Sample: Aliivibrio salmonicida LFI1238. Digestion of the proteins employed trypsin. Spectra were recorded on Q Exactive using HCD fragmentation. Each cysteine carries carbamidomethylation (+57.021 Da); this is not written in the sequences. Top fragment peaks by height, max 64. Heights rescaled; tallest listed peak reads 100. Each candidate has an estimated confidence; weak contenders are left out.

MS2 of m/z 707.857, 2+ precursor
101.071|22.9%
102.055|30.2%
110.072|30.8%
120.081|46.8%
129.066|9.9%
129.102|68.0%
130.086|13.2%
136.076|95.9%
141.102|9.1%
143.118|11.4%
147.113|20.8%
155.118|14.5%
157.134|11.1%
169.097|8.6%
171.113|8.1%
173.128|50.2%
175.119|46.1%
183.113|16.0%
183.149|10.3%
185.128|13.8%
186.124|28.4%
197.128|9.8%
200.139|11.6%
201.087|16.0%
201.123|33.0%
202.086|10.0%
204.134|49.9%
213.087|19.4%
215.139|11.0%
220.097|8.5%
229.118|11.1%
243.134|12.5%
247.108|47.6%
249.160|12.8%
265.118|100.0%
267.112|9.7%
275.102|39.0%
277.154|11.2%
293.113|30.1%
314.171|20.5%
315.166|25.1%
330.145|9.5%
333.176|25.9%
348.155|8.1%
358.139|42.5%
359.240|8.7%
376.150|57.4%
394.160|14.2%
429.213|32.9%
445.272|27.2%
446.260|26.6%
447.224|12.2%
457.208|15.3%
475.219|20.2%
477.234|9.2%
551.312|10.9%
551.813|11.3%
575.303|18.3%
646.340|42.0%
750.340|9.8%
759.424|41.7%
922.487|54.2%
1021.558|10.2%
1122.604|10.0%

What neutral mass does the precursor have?
With 1.00728 as the proton mass, (m/z − 1.00728) × 2 = 1413.699 Da.

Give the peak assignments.
102.055 is a1+, 129.102 is y1-H2O+, 130.086 is y1-NH3+, 136.076 is imm. Y, 147.113 is y1+, 157.134 is int. LA-CO, 173.128 is int. TV-CO, 183.113 is int. TV-H2O, 185.128 is int. LA, 186.124 is y2-H2O+, 201.087 is int. AE, 201.123 is int. TV, 204.134 is y2+, 215.139 is int. EL-CO, 243.134 is int. EL, 249.160 is int. YL-CO, 265.118 is a2+, 275.102 is b2-H2O+, 277.154 is int. YL, 293.113 is b2+, 314.171 is int. LAE, 315.166 is y3-H2O+, 333.176 is y3+, 376.150 is b3-H2O+, 394.160 is b3+, 446.260 is y4+, 475.219 is b4-H2O+, 477.234 is int. YLAE, 575.303 is y5+, 646.340 is y6+, 759.424 is y7+, 922.487 is y8+, 1021.558 is y9+, 1122.604 is y10+

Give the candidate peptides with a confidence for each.
1. EYTVYLAELEGK: 0.99

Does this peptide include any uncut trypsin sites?
No site was missed.

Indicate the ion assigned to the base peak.
m/z 265.118, ion a2+, the first 2 residues (EY), charge 1+, minus CO.

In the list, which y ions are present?
y1, y2, y3, y4, y5, y6, y7, y8, y9 and y10.